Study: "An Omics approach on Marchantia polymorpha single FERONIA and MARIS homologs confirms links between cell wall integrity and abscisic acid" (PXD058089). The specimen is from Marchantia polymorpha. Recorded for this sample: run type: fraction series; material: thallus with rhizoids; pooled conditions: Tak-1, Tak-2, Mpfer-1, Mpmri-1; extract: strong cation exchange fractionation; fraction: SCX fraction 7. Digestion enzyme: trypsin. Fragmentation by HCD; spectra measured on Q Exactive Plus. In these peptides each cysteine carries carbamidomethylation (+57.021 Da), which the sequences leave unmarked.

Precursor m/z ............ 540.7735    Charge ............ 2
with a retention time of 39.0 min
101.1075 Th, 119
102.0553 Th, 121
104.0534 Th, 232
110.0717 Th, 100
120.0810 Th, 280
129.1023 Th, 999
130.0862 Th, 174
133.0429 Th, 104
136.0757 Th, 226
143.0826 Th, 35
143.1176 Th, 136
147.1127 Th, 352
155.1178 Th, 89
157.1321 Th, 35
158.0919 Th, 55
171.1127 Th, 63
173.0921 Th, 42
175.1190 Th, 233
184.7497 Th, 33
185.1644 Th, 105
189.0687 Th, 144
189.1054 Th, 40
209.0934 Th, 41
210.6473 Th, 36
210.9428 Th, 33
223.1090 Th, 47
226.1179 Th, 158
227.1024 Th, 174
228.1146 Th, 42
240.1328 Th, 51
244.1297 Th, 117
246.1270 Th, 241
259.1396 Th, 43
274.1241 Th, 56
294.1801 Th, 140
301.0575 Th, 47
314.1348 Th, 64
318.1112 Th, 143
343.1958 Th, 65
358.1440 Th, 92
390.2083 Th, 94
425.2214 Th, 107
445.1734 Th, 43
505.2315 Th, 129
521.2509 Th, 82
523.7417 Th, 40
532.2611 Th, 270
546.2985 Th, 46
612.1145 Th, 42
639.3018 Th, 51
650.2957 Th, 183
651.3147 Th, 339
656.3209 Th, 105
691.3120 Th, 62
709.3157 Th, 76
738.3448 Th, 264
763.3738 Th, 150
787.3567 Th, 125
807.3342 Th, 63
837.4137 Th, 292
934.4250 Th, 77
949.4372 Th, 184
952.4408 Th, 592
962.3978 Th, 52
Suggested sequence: KDVSPEMFK
Assignment confidence: almost certain
Alternative assignments: none close
Formula: C48H77N11O15S; Calculated mass: 1079.5321 Da; Precursor error: +0.3 ppm; Explained intensity: 61%; Backbone bonds with an ion: 7 of 8; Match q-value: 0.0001; Order not shown by the fragments: P5-E6
Peaks accounted for:
y_1 147.11
y_2 294.18
y_3 425.22
y_5 651.31
y_6 738.34
y_7 837.41
y_8 952.44
b_2 244.13
b_3 343.20
b_6 656.32
b_7 787.36
b_8 934.43
y_1-H2O 129.10
y_1-NH3 130.09
b_2-H2O 226.12
b_2-NH3 227.10
b_6-NH3 639.30
a_1 101.11
prec-NH3^2 532.26
internal-SPE 314.13
internal-PEM 358.14
internal-SPEM 445.17
imm(E) 102.06
imm(M) 104.05
imm(F) 120.08